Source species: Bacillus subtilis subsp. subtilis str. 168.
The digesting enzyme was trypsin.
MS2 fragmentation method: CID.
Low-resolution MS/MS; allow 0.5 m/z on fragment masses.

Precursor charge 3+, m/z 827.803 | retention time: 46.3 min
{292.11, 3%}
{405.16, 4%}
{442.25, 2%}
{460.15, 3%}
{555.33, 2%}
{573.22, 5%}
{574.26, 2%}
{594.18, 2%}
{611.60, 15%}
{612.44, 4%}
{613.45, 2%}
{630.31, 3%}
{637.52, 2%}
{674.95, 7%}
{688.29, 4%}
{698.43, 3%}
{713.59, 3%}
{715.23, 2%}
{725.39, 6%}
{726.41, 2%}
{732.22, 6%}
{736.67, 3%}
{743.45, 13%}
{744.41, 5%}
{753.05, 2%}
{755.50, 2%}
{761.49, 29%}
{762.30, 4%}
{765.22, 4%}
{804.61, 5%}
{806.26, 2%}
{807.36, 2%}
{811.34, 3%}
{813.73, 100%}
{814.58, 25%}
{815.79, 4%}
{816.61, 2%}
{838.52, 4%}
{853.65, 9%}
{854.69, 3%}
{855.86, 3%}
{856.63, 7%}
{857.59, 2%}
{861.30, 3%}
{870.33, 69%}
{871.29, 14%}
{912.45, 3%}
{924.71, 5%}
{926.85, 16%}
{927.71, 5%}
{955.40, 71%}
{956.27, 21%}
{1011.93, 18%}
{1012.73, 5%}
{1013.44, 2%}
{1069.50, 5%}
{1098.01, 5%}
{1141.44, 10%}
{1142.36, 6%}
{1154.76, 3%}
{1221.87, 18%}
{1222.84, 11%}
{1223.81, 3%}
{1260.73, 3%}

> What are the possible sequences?
AESGDLGILPGHIPTVAPLKIGAVR (almost certain)

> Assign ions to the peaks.
y16(2+) at 813.73, y19(2+) at 955.40, y17(2+) at 870.33, y23(3+) at 761.49, y12 at 1221.87, y20(2+) at 1011.93, y18(2+) at 926.85, y12(2+) at 611.60, b8 at 743.45, y12+i at 1222.84, y23(2+) at 1141.44, y8 at 853.65, b9 at 856.63, b8-18 at 725.39, y9 at 924.71, b8+i at 744.41, y15(2+) at 765.22, b9-18 at 838.52, y14(2+) at 736.67, b13 at 1260.73, b7 at 630.31, y8+i at 854.69, b5 at 460.15, b9+i at 857.59, b6-18 at 555.33, b8-18+i at 726.41, b5-18 at 442.25

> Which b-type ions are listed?
b5, b7, b8, b9 and b13.

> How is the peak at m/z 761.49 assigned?
The ion y23(3+) accounts for m/z 761.49: the last 23 residues (SGDLGILPGHIPTVAPLKIGAVR), charge 3+.